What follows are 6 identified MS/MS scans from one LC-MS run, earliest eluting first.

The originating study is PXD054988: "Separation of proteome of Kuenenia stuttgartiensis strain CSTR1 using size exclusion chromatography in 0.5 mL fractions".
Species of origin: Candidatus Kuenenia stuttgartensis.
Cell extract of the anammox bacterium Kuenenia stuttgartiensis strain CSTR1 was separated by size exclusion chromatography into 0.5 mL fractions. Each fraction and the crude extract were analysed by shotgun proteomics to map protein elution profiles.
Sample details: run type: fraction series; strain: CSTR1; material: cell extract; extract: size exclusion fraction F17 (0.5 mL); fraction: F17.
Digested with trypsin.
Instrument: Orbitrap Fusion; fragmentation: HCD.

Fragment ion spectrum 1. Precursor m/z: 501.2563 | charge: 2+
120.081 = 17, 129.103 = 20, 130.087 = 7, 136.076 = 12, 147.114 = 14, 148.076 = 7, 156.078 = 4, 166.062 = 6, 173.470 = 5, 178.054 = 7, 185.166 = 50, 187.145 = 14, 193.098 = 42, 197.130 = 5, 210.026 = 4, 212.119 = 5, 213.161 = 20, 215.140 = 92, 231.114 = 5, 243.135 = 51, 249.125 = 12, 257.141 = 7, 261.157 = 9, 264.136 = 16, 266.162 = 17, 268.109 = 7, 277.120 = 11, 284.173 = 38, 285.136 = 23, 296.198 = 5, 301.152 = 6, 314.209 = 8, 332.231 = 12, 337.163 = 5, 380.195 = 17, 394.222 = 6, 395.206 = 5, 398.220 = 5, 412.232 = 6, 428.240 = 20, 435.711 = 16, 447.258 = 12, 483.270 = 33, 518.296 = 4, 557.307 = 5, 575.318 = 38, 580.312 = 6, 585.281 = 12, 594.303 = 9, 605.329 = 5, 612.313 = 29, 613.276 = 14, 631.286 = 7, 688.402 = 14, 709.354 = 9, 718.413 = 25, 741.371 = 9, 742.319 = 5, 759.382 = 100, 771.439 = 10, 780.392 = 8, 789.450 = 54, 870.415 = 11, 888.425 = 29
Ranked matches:
1. LEFEAQHK | 0.99
Formula: C45H68N12O14
Monoisotopic mass: 1000.4978 Da
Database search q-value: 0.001
Residues the ladder does not order: none
Annotated peaks:
mz,ion
147.114,y(1)
284.173,y(2)
412.232,y(3)
483.270,y(4)
612.313,y(5)
759.382,y(6)
380.195,y(6)++
888.425,y(7)
243.135,b(2)
129.103,y(1)-H2O
130.087,y(1)-NH3
266.162,y(2)-H2O
394.222,y(3)-H2O
395.206,y(3)-NH3
594.303,y(5)-H2O
741.371,y(6)-H2O
870.415,y(7)-H2O
435.711,y(7)-H2O++
215.140,a(2)
249.125,internal EF-CO
277.120,internal EF
337.163,internal AQH
120.081,imm(F)

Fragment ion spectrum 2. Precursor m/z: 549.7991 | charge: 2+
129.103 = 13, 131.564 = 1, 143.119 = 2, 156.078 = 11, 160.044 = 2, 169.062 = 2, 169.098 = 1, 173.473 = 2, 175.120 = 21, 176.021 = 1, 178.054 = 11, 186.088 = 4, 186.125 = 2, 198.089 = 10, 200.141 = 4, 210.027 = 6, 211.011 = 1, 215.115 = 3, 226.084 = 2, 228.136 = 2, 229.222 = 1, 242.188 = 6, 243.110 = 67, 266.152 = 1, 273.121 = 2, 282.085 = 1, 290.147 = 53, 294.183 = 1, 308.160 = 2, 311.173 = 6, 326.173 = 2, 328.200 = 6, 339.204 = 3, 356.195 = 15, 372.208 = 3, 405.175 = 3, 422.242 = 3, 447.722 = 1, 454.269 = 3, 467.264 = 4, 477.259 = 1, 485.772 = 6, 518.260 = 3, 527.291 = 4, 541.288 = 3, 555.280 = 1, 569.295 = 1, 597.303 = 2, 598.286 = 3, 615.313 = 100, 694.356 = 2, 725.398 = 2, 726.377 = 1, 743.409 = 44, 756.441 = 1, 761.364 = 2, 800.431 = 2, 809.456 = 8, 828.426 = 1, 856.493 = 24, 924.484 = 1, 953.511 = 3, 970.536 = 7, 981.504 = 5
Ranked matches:
1. [Carbamidomethyl]-ANIKPLDDR | 0.85
Formula: C46H79N15O16
Monoisotopic mass: 1097.5829 Da
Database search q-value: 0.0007
Residues the ladder does not order: none
Annotated peaks:
mz,ion
175.120,y(1)
290.147,y(2)
405.175,y(3)
518.260,y(4)
615.313,y(5)
308.160,y(5)++
743.409,y(6)
372.208,y(6)++
856.493,y(7)
970.536,y(8)
485.772,y(8)++
243.110,b(2)
356.195,b(3)
809.456,b(7)
924.484,b(8)
273.121,y(2)-NH3
597.303,y(5)-H2O
598.286,y(5)-NH3
725.398,y(6)-H2O
726.377,y(6)-NH3
953.511,y(8)-NH3
477.259,y(8)-NH3++
226.084,b(2)-NH3
467.264,b(4)-NH3
339.204,b(6)-NH3++
215.115,a(2)
328.200,a(3)
541.288,prec-NH3++
200.141,internal NI-CO
228.136,internal NI
242.188,internal IK
326.173,internal PLD
454.269,internal KPLD

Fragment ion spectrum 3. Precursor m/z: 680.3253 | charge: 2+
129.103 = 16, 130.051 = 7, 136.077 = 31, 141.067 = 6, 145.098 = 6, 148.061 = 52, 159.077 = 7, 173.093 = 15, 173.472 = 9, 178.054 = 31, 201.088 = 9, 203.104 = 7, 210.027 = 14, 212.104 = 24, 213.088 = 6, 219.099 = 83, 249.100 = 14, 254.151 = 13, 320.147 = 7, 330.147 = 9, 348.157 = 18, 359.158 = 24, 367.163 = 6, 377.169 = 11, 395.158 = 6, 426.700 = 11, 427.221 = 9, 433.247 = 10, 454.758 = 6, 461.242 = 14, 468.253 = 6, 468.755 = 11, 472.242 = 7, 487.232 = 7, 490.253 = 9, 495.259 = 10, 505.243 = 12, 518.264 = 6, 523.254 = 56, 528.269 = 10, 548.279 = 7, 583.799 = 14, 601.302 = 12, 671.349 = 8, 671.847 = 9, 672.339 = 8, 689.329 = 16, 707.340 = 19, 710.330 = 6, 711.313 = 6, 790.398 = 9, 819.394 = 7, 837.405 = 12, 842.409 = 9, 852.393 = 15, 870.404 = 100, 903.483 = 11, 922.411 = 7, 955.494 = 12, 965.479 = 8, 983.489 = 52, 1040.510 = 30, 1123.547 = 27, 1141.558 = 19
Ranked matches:
1. KSSGYPSYIGTAE | 0.99
Formula: C60H90N14O22
Monoisotopic mass: 1358.6354 Da
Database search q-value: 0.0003
Residues the ladder does not order: K1-Y5, P6-S7
Annotated peaks:
mz,ion
148.061,y(1)
219.099,y(2)
320.147,y(3)
377.169,y(4)
490.253,y(5)
837.405,y(8)
523.254,b(5)
707.340,b(7)
870.404,b(8)
983.489,b(9)
1040.510,b(10)
1141.558,b(11)
130.051,y(1)-H2O
201.088,y(2)-H2O
359.158,y(4)-H2O
472.242,y(5)-H2O
819.394,y(8)-H2O
505.243,b(5)-H2O
689.329,b(7)-H2O
852.393,b(8)-H2O
426.700,b(8)-H2O++
965.479,b(9)-H2O
1123.547,b(11)-H2O
495.259,a(5)
842.409,a(8)
955.494,a(9)
141.067,internal GT-H2O
145.098,internal TA-CO
159.077,internal GT
173.093,internal TA
330.147,internal YPS-H2O
348.157,internal YPS
395.158,internal SSGY
461.242,internal PSYI
518.264,internal PSYIG
136.077,imm(Y)

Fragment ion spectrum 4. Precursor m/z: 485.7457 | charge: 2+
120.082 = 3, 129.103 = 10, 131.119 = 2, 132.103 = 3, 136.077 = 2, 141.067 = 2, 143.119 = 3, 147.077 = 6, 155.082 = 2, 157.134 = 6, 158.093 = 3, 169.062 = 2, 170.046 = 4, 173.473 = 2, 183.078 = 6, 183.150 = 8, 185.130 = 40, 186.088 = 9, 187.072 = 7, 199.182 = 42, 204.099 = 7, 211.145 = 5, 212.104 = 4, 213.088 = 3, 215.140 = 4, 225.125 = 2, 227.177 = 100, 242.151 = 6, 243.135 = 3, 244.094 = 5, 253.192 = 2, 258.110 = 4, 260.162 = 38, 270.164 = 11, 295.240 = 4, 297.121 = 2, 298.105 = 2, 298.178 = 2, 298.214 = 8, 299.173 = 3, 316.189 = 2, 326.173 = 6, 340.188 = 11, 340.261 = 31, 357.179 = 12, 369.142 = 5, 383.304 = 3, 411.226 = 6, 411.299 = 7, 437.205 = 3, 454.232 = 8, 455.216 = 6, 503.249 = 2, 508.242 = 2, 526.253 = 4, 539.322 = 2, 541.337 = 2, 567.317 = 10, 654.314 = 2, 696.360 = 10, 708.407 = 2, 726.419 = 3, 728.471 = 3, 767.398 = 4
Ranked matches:
1. IQDPIEANA | 0.85
Formula: C41H67N11O16
Monoisotopic mass: 969.4767 Da
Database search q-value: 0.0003
Residues the ladder does not order: I1-Q2, N8-A9
Annotated peaks:
mz,ion
204.099,y(2)
242.151,b(2)
357.179,b(3)
454.232,b(4)
567.317,b(5)
696.360,b(6)
767.398,b(7)
186.088,y(2)-H2O
187.072,y(2)-NH3
258.110,y(3)-NH3
225.125,b(2)-NH3
437.205,b(4)-NH3
539.322,a(5)

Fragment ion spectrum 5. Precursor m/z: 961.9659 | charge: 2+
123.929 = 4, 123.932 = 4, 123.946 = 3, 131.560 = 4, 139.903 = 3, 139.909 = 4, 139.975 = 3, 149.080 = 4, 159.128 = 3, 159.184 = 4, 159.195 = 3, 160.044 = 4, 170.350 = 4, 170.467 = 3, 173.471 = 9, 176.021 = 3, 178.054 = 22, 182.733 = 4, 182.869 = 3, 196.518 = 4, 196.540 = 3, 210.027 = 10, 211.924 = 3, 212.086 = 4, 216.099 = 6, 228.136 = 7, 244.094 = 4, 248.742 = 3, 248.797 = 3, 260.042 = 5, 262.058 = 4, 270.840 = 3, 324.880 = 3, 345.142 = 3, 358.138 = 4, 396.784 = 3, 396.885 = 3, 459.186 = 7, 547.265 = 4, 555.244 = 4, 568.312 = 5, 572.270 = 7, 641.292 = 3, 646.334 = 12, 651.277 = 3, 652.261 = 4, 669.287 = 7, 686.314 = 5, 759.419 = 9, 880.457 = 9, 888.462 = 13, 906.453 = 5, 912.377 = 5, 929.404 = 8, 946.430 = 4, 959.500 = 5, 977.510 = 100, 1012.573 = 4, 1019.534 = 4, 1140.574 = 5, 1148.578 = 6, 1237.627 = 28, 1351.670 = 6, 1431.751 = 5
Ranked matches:
1. LNTNENPYPPSQHVLEA | 0.90
Formula: C84H127N23O29
Monoisotopic mass: 1921.9170 Da
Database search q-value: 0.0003
Residues the ladder does not order: L1-N2, T3-E5, P10-Q12, H13-A17
Annotated peaks:
mz,ion
568.312,y(5)
880.457,y(8)
977.510,y(9)
1140.574,y(10)
1237.627,y(11)
1351.670,y(12)
228.136,b(2)
572.270,b(5)
686.314,b(6)
946.430,b(8)
959.500,y(9)-H2O
555.244,b(5)-NH3
669.287,b(6)-NH3
929.404,b(8)-NH3
216.099,internal NT
244.094,internal NE
345.142,internal TNE
358.138,internal NEN
459.186,internal NTNE
547.265,internal PPSQH
646.334,internal PPSQHV

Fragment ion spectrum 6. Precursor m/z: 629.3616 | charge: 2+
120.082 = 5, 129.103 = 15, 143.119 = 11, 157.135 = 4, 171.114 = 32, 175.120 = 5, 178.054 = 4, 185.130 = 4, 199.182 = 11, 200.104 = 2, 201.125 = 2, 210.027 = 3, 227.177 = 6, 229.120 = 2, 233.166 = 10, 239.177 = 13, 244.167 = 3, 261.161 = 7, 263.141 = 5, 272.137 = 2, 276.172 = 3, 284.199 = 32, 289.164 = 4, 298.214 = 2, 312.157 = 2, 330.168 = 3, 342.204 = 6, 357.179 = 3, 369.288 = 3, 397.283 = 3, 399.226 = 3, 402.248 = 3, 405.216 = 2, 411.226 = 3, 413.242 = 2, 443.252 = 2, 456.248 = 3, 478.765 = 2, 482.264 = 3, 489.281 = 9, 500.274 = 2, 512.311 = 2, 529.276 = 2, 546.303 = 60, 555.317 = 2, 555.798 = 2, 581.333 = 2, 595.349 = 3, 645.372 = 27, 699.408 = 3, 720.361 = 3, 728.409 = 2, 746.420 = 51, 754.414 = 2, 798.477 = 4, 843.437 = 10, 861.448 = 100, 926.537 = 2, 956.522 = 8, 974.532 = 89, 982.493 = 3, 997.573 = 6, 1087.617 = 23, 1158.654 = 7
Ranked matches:
1. VAILDTVGSINR | 0.99
Formula: C54H96N16O18
Monoisotopic mass: 1256.7089 Da
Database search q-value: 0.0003
Residues the ladder does not order: none
Annotated peaks:
mz,ion
175.120,y(1)
289.164,y(2)
402.248,y(3)
489.281,y(4)
546.303,y(5)
645.372,y(6)
746.420,y(7)
861.448,y(8)
974.532,y(9)
1087.617,y(10)
1158.654,y(11)
171.114,b(2)
284.199,b(3)
397.283,b(4)
512.311,b(5)
272.137,y(2)-NH3
529.276,y(5)-NH3
728.409,y(7)-H2O
843.437,y(8)-H2O
956.522,y(9)-H2O
478.765,y(9)-H2O++
595.349,b(6)-H2O
143.119,a(2)
369.288,a(4)
157.135,internal AI-CO
185.130,internal AI
199.182,internal IL-CO
201.125,internal TV
227.177,internal IL
229.120,internal LD
298.214,internal AIL
312.157,internal LDT-H2O
330.168,internal LDT
342.204,internal ILD
413.242,internal AILD
443.252,internal ILDT